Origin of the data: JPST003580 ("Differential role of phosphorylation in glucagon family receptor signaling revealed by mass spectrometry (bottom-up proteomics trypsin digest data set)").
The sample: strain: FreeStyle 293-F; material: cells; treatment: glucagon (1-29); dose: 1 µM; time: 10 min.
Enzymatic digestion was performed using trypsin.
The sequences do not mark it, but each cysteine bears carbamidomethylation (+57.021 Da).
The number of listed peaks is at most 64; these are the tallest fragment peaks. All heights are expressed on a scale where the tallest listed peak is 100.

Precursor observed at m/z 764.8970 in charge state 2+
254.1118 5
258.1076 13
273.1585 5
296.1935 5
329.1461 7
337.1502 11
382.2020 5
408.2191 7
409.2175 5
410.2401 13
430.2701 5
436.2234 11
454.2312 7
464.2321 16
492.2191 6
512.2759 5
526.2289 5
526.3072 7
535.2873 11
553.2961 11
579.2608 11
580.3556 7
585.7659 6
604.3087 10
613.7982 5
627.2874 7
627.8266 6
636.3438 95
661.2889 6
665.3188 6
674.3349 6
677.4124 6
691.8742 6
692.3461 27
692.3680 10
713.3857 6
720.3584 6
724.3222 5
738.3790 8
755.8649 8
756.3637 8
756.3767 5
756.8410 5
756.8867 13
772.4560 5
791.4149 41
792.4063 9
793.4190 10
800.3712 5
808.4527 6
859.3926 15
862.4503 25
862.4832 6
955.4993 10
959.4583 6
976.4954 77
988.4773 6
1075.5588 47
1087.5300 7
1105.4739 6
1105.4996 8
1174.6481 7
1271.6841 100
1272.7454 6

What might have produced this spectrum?
EQPVVNAVIDDTTK
Match confidence: very high
Lower-ranked matches: -

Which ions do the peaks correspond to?
258.1076 is b2, 337.1502 is b3-H2O, 410.2401 is int(PVVN), 436.2234 is b4-H2O, 454.2312 is b4, 464.2321 is y4, 535.2873 is b5-H2O, 553.2961 is b5, 579.2608 is y5, 627.8266 is y12-NH3²⁺, 636.3438 is y12²⁺, 674.3349 is y6-H2O, 692.3461 is y6, 720.3584 is b7-H2O, 738.3790 is b7, 756.3767 is precursor-NH3²⁺, 791.4149 is y7, 862.4503 is y8, 959.4583 is y9-NH3, 976.4954 is y9, 1075.5588 is y10, 1271.6841 is y12

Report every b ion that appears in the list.
b2, b4, b5 and b7.

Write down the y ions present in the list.
y4, y5, y6, y7, y8, y9, y10 and y12.

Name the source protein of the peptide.
Dihydrolipoyllysine-residue succinyltransferase component of 2-oxoglutarate dehydrogenase complex, mitochondrial (DLST, P36957), residues 294 to 307.